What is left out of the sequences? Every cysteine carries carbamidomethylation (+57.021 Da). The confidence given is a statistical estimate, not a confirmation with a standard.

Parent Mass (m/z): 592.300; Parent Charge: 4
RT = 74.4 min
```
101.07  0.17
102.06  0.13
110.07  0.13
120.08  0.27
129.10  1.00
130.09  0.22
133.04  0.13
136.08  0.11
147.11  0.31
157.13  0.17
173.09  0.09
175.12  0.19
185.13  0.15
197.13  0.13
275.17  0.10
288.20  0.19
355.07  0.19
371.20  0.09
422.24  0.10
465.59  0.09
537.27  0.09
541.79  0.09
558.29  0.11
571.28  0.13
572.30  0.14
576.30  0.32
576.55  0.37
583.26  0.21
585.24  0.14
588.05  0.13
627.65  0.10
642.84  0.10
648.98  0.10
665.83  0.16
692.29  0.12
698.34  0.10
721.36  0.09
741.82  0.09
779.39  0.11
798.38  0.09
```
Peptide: RVDAENRLQTM(ox)KEELDFQK (prob. 99%)
Formula: C99H164N30O35S; Monoisotopic mass: 2365.1696 Da; Matched intensity: 59%; Cleavages seen: 9 of 18; Protein match: Prelamin-A/C (LMNA, P02545); Location: 190-208; Observed mass: 2365.171 Da; Order taken from the database: R1-D3, A4-E5, N6-Q9, T10-M11, K12-E13, E14-L15
What each peak is:
147.11	y1
275.17	y2
422.24	y3
537.27	y4
779.39	y6
371.20	b3
571.28	b5
541.79	b9 2+
665.83	b11 2+
648.98	b16 3+
129.10	y1-H2O
130.09	y1-NH3
120.08	b2-NH3 2+
721.36	b12-NH3 2+
576.30	p-CH4SO 4+
588.05	p-NH3 4+
101.07	Q immonium
102.06	E immonium
576.55	p-CH4SO 4+ M+1

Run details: The sample derives from Homo sapiens. Peptides were generated by digestion with trypsin. The fragments were produced by HCD.